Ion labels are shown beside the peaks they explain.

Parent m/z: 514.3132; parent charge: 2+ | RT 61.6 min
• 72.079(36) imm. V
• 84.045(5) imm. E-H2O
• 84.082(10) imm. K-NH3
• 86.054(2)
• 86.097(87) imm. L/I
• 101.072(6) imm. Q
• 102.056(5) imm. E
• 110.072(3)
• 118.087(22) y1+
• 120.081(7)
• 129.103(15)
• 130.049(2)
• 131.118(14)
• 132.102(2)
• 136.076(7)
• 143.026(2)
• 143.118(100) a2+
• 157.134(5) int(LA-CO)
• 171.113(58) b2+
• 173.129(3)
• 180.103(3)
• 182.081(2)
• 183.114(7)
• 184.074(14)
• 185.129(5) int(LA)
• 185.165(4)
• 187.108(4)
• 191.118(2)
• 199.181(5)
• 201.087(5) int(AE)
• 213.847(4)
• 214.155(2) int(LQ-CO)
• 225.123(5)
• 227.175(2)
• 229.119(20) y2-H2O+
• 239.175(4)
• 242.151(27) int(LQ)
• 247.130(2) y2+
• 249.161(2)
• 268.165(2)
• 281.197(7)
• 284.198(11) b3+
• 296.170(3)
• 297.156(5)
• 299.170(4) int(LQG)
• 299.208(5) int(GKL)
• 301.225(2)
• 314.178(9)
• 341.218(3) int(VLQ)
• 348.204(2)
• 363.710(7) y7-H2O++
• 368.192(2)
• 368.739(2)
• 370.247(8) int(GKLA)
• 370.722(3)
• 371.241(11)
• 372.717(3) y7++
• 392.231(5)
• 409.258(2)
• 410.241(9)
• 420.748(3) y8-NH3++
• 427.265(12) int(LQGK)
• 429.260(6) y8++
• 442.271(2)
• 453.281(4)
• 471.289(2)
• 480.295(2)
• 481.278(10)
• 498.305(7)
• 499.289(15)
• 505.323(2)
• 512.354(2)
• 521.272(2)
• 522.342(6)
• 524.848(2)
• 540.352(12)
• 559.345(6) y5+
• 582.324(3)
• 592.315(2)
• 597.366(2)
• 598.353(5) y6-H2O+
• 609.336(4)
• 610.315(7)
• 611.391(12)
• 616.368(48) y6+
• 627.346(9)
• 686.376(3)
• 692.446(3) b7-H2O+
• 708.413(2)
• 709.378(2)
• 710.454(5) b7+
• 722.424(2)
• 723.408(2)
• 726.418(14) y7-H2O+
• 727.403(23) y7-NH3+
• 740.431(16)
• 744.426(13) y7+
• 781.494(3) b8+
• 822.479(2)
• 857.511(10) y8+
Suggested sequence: AVLQGKLAEV
P(correct): 99%
Mods: none
Molecular formula: C46H82N12O14
Precursor mass error: +4.4 ppm
Bond coverage: 7 of 9
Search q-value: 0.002
Protein: Microtubule-actin cross-linking factor 1, isoforms 1/2/3/4/5 (MACF1, Q9UPN3)
Species: Homo sapiens
Measured neutral mass: 1026.612 Da

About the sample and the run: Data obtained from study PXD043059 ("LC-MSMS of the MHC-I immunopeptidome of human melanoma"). The analysed material came from Homo sapiens. Sample conditions: extract: MHC class I immunoprecipitated peptides. These are peptides measured without any protease digest. MS used: orbitrap.